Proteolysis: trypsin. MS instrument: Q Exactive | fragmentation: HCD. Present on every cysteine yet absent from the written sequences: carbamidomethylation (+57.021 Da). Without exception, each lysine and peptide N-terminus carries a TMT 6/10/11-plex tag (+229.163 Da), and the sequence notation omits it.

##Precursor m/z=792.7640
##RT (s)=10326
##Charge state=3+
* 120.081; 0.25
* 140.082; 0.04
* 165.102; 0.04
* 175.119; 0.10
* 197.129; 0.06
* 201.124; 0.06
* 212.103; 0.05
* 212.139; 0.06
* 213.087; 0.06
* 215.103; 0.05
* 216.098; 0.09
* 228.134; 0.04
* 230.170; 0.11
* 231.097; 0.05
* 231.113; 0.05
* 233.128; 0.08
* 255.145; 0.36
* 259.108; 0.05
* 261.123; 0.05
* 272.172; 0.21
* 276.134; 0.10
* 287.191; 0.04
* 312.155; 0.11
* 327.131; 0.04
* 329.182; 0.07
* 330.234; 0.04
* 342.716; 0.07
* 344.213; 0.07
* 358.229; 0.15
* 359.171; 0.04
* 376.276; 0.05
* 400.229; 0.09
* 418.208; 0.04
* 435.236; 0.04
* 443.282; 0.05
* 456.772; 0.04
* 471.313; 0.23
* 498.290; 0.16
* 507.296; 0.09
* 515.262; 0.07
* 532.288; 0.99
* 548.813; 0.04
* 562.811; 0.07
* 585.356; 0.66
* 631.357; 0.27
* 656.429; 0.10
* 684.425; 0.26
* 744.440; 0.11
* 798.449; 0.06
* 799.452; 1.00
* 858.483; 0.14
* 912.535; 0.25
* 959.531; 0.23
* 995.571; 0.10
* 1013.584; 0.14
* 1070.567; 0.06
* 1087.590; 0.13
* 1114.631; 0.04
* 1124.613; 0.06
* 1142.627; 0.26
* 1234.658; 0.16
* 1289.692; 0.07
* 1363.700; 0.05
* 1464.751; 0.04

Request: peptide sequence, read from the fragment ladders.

The precursor at m/z 792.7640, charge 3+, has a neutral mass of 2375.270 Da.

With water plus a proton (19.018) as the starting point, the y ladder from the C-terminus reads:
y1 175.119: +156.101 = R
y2 272.172: +97.053 = P
y3 435.236: +163.064 = Y
y4 532.288: +97.052 = P
y5 631.357: +99.069 = V
y6 744.440: +113.083 = L/I
y7 858.483: +114.043 = N
y8 959.531: +101.048 = T
y9 1087.590: +128.059 = Q
y10 1234.658: +147.068 = F
y11 1363.700: +129.042 = E
y12 1464.751: +101.051 = T
Gap between the last y ion and the whole peptide (MH+): 911.53 = a gap of unknown composition

b series, read from the N-terminus, starting from a proton (1.007):
b1 287.191: +286.184 = G with the terminal +229.16
b2 358.229: +71.038 = A
b3 471.313: +113.084 = L/I
b4 585.356: +114.043 = N
b5 684.425: +99.069 = V
b6 799.452: +115.027 = D
b7 912.535: +113.083 = L/I
b8 1013.584: +101.049 = T
b9 1142.627: +129.043 = E
b10 1289.692: +147.065 = F

The peptide assignment is GALNVDLTEFQTNLVPYPR, for which the calculated mass is 2375.269 Da. Caveat: nothing in these steps tells L from I.

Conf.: secure, 99%
Matched peaks: 175.119: y1; 272.172: y2; 435.236: y3; 532.288: y4; 631.357: y5; 744.440: y6; 858.483: y7; 959.531: y8; 1087.590: y9; 1234.658: y10; 1363.700: y11; 1464.751: y12; 287.191: b1; 358.229: b2; 471.313: b3; 585.356: b4; 684.425: b5; 799.452: b6; 912.535: b7; 1013.584: b8; 1142.627: b9; 1289.692: b10; 255.145: y2-NH3; 418.208: y3-NH3; 515.262: y4-NH3; 1070.567: y9-NH3; 995.571: b8-H2O; 1124.613: b9-H2O; 330.234: a2; 656.429: a5; 1114.631: a9; 197.129: internal-VP; 213.087: internal-TE-H2O; 215.103: internal-VD; 216.098: internal-TN; 228.134: internal-LN; 231.097: internal-TE; 233.128: internal-PY-CO; 261.123: internal-PY; 276.134: internal-FQ; 329.182: internal-TNL; 120.081: imm F; 230.170: tag ion